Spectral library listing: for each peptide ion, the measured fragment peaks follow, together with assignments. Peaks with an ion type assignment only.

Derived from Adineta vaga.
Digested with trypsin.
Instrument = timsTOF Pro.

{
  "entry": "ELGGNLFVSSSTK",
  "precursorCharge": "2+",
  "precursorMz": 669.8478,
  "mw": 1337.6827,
  "mz": [215.139, 243.137, 357.180, 404.221, 422.227, 453.210, 454.193, 471.220, 509.259, 566.293, 567.278, 584.311, 590.316, 608.321, 731.372, 737.380, 755.393, 868.477, 982.523, 1039.545, 1096.561],
  "rel": [175, 69, 75, 127, 185, 296, 90, 73, 706, 322, 189, 63, 93, 976, 65, 51, 999, 478, 96, 141, 646],
  "ann": ["a2", "b2", "b4", "y4-H2O", "y4", "b5-H2O", "b5-NH3", "b5", "y5", "b6-H2O", "b6-NH3", "b6", "y6-H2O", "y6", "b7", "y7-H2O", "y7", "y8", "y9", "y10", "y11"]
}
Posterior probability: 0.99

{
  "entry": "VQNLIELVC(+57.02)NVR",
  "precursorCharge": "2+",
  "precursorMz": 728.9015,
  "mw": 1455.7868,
  "mz": [200.141, 228.134, 325.151, 341.217, 342.178, 356.192, 388.234, 427.269, 455.263, 469.280, 531.236, 548.261, 568.347, 630.306, 647.330, 670.363, 679.367, 697.387, 720.388, 760.416, 793.447, 810.480, 889.458, 1002.542, 1115.622, 1116.625, 1229.666],
  "rel": [31, 140, 63, 112, 492, 41, 82, 174, 297, 42, 57, 345, 133, 39, 453, 84, 66, 82, 44, 657, 35, 57, 999, 645, 110, 146, 368],
  "ann": ["a2", "b2", "b3-NH3", "NLI internal", "b3", "QNL internal", "y3", "a4", "b4", "QNLI internal", "y4-NH3", "y4", "b5", "y5-NH3", "y5", "y11-H2O²⁺", "y11²⁺", "b6", "prec-NH3²⁺", "y6", "b7-NH3", "b7", "y7", "y8", "y9", "y9 M+1", "y10"]
}
Posterior probability: 0.99

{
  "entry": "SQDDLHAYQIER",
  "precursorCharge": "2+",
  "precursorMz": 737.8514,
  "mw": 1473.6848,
  "mz": [331.123, 429.127, 446.153, 458.738, 515.277, 541.225, 545.305, 559.238, 572.797, 630.308, 678.284, 679.279, 696.296, 708.371, 728.851, 729.345, 729.843, 767.336, 779.405, 916.464, 930.395, 1029.548, 1058.457, 1144.583, 1259.599],
  "rel": [59, 81, 313, 208, 114, 71, 156, 207, 81, 296, 84, 72, 362, 522, 81, 167, 292, 290, 999, 717, 159, 131, 63, 56, 131],
  "ann": ["b3", "b4-NH3", "b4", "y7²⁺", "y8²⁺", "b5-H2O", "y4", "b5", "y9²⁺", "y10²⁺", "b6-H2O", "b6-NH3", "b6", "y5", "prec-H2O²⁺", "prec-NH3²⁺", "prec-NH3²⁺ M+1", "b7", "y6", "y7", "b8", "y8", "b9", "y9", "y10"]
}
Posterior probability: 0.99

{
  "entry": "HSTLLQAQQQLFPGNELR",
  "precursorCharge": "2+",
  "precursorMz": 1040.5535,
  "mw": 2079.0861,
  "mz": [326.147, 417.249, 439.233, 441.243, 552.317, 588.312, 680.372, 685.362, 751.410, 832.431, 879.470, 945.512, 972.025, 1007.514, 1031.544, 1032.042, 1073.569, 1135.574, 1201.626, 1248.665, 1329.695, 1330.703, 1395.742, 1400.717, 1528.781],
  "rel": [21, 49, 83, 21, 229, 26, 203, 999, 92, 262, 85, 76, 46, 36, 147, 273, 55, 40, 48, 98, 21, 35, 109, 28, 20],
  "ann": ["b3", "y3", "b4", "LQAQ internal", "b5", "y5", "b6", "y6", "b7", "y7", "b8", "y8", "y17²⁺", "b9", "prec-H2O²⁺", "prec-NH3²⁺", "y9", "b10", "y10", "b11", "y11", "y11 M+1", "b12", "y12", "y13"]
}
Posterior probability: 0.99